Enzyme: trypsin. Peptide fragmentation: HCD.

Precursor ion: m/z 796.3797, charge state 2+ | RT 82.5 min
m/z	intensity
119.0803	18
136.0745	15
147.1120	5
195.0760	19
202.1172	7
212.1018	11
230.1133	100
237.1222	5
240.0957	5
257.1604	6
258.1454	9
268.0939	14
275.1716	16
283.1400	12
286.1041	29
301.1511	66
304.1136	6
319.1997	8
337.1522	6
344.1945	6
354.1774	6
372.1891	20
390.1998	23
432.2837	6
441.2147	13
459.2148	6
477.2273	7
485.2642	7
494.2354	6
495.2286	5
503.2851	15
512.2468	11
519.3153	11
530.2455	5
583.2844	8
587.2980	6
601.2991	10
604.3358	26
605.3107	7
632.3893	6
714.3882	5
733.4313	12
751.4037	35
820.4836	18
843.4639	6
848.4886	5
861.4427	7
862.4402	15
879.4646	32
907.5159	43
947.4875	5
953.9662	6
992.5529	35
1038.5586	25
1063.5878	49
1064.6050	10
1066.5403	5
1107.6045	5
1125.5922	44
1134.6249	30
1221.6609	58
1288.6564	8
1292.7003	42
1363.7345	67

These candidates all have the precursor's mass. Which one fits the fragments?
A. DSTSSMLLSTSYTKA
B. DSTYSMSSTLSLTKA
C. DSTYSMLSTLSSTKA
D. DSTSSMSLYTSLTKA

B, i.e. DSTYSMSSTLSLTKA. Matched b and y fragment ions: 4 for A, 9 for B, 6 for C and 6 for D.

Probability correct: 99%
Ions assigned: 136.0745 = immonium Y, 286.1041 = b3-18, 304.1136 = b3, 319.1997 = y3, 432.2837 = y4, 519.3153 = y5, 820.4836 = y8, 907.5159 = y9, 1038.5586 = y10, 1125.5922 = y11, 1288.6564 = y12